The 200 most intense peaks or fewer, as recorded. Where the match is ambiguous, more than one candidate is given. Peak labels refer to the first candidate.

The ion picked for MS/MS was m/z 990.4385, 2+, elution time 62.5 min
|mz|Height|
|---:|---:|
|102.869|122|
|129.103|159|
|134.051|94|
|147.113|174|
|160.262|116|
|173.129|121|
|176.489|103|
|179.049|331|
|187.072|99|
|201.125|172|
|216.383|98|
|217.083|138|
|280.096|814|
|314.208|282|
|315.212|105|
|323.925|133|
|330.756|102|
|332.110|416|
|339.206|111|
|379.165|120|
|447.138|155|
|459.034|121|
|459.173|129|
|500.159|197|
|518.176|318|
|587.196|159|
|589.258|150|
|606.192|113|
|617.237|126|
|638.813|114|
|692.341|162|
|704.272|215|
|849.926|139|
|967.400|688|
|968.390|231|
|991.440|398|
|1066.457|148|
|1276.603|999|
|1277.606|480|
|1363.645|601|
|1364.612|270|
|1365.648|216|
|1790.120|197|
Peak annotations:
147.113,y1 +K
692.341,y7
967.400,y9 +C(+57.02)D
1066.457,y10 +V
1276.603,y12 +PL
638.813,y12++
1363.645,y13 +S
187.072,b2 +AD
518.176,b5 +SED
617.237,b6 +V
704.272,b7 +S
129.103,y1-H2O
500.159,b5-H2O
217.083,int(SE)
332.110,int(DSE)
447.138,int(DSED)
1277.606,y12 M+1
Top hit: ADSEDVSPLVC(+57.02)DNGSGMVK
Match probability: 0.90
Mods: carbamidomethylation on C11
Precursor mass error: +0.6 ppm
Cleavages seen: 8 of 18
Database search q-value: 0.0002

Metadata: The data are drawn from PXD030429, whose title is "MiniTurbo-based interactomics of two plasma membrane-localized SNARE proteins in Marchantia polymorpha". The sample originates from Marchantia polymorpha. enzyme=trypsin. Instrument = Q Exactive; fragmentation = HCD.